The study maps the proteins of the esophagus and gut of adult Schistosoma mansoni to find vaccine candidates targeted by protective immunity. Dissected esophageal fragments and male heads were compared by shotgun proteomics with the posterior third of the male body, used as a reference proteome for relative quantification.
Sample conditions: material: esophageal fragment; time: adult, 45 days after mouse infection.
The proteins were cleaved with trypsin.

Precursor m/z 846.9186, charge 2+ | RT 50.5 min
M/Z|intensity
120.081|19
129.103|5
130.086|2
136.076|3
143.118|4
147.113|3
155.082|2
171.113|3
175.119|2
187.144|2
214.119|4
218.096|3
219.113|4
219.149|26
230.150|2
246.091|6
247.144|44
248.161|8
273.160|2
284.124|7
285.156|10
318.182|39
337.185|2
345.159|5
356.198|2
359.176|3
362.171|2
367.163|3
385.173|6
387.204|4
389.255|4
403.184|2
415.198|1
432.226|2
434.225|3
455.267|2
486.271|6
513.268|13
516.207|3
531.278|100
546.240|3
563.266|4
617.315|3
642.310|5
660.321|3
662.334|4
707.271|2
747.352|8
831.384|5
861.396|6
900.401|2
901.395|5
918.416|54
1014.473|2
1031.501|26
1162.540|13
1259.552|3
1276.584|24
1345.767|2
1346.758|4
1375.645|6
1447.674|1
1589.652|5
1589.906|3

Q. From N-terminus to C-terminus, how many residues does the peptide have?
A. Peptide length = 16 residues.

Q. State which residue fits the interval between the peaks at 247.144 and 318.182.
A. They sit 71.038 apart, and that matches alanine (A) (residue mass 71.037).

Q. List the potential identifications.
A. VFAVNMIGNSEPGETK
Estimated confidence: 99%

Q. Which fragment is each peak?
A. 147.113 is y1, 248.161 is y2, 434.225 is y4, 531.278 is y5, 660.321 is y6, 747.352 is y7, 861.396 is y8, 918.416 is y9, 1031.501 is y10, 1276.584 is y12, 1375.645 is y13, 247.144 is b2, 318.182 is b3, 662.334 is b6, 129.103 is y1-18, 130.086 is y1-17, 230.150 is y2-18, 513.268 is y5-18, 642.310 is y6-18, 900.401 is y9-18, 901.395 is y9-17, 1014.473 is y10-17, 1259.552 is y12-17, 219.149 is a2, 143.118 is AV-28 internal, 155.082 is PG internal, 171.113 is AV internal, 214.119 is VN internal, 218.096 is NM-28 internal, 219.113 is FA internal, 246.091 is NM internal, 284.124 is EPG internal, 285.156 is AVN internal, 345.159 is VNM internal, 359.176 is NMI internal, 385.173 is PGET internal, 432.226 is FAVN internal, 120.081 is F immonium

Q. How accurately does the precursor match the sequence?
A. m/z (calc) = 846.9167; error = +2.2 ppm.

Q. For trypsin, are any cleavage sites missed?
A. Count: 0.

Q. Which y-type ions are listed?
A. y1, y2, y4, y5, y6, y7, y8, y9, y10, y12 and y13.